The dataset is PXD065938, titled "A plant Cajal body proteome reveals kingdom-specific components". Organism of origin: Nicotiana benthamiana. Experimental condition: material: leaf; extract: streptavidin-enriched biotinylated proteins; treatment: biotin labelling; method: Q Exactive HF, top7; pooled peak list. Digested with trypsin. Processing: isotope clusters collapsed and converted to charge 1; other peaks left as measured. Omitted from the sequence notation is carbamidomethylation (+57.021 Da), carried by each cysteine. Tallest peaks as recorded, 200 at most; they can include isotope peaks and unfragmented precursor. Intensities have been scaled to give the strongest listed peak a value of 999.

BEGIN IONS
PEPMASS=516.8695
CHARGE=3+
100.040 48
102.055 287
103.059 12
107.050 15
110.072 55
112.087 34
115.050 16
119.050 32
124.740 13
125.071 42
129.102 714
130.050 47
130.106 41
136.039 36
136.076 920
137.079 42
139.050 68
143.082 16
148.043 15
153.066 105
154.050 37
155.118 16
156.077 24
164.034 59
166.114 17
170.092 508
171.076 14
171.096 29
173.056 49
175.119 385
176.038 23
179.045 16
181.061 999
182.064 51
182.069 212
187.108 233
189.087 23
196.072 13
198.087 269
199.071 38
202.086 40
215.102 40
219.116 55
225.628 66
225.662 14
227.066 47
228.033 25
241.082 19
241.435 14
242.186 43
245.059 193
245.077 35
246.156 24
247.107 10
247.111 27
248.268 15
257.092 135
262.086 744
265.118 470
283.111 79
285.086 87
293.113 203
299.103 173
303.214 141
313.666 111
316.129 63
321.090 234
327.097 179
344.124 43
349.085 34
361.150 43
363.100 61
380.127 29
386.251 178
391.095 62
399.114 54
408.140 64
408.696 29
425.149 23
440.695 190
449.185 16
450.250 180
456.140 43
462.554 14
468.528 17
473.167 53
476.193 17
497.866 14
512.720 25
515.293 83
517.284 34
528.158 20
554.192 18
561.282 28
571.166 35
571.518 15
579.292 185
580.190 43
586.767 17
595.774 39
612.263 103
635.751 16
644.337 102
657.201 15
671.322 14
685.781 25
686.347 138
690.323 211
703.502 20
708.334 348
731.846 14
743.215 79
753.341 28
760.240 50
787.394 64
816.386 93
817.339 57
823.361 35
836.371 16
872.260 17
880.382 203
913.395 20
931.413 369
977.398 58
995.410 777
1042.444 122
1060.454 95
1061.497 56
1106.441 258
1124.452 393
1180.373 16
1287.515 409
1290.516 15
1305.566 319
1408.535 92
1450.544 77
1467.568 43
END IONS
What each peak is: y1+ 175.119 | y2+ 303.214 | y3+ 450.250 | y3++ 225.628 | y4+ 579.292 | y5+ 708.334 | y6+ 823.361 | y7+ 880.382 | y7++ 440.695 | y8+ 995.410 | y9+ 1124.452 | y10+ 1287.515 | b2+ 262.086 | b3+ 425.149 | b4+ 554.192 | y3-CH4SO+ 386.251 | y4-CH4SO+ 515.293 | y4-H2O+ 561.282 | y5-CH4SO+ 644.337 | y5-H2O+ 690.323 | y7-CH4SO+ 816.386 | y7-CH4SO++ 408.696 | y8-CH4SO+ 931.413 | y8-H2O+ 977.398 | y9-CH4SO+ 1060.454 | y9-H2O+ 1106.441 | y10-NH3++ 635.751 | b2-CH4SO+ 198.087 | b2-NH3+ 245.059 | b3-CH4SO+ 361.150 | internal YED 408.140 | immonium E 102.055 | immonium R-NH3 112.087 | immonium Y 136.076 | immonium E M+1 103.059 | immonium Y M+1 137.079
Peptide: NM(ox)YEDGDEEM(ox)KR, 99%
Modified residues: oxidation on M2 and oxidation on M10 | Elemental formula: C60H93N17O27S2 | Theoretical neutral mass: 1547.5868 Da | Precursor mass error: -0.1 ppm | Share of listed intensity explained: 49% | Bonds covered: 10 of 11 | Observed mass: 1547.587 Da | Stretches of unproven order: N1-M2